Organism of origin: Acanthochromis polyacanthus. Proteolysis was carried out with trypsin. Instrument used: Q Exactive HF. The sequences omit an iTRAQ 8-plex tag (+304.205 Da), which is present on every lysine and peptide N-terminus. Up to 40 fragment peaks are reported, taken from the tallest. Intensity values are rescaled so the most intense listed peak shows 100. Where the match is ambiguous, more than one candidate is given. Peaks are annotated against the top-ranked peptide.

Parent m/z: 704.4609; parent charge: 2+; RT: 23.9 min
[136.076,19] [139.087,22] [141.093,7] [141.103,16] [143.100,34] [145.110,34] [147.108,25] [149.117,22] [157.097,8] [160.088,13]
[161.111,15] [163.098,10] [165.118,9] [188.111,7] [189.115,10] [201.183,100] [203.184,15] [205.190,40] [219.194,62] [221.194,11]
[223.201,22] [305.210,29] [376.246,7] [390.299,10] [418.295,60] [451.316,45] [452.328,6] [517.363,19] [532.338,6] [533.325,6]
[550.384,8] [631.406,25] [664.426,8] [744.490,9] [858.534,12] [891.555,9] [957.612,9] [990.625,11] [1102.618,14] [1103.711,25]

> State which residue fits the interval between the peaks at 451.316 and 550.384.
The two peaks differ by 99.068; this matches valine (V), residue mass 99.068.

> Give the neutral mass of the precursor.
With 1.00728 as the proton mass, (m/z − 1.00728) × 2 = 1406.907 Da.

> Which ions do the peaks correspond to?
tag ion at 305.210 | a1 at 390.299 | b1 at 418.295 | y1 at 451.316 | b2 at 517.363 | y2 at 550.384 | b3 at 631.406 | y3 at 664.426 | b4 at 744.490 | b5 at 858.534 | y5 at 891.555 | y6 at 990.625

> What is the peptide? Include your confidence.
- LVNLNVK, firm, 99%

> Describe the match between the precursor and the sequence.
theoretical_mz=704.4608; error=+0.1 ppm.

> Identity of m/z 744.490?
The ion observed at m/z 744.490 is b4. It represents the first 4 residues (LVNL), charge 1+.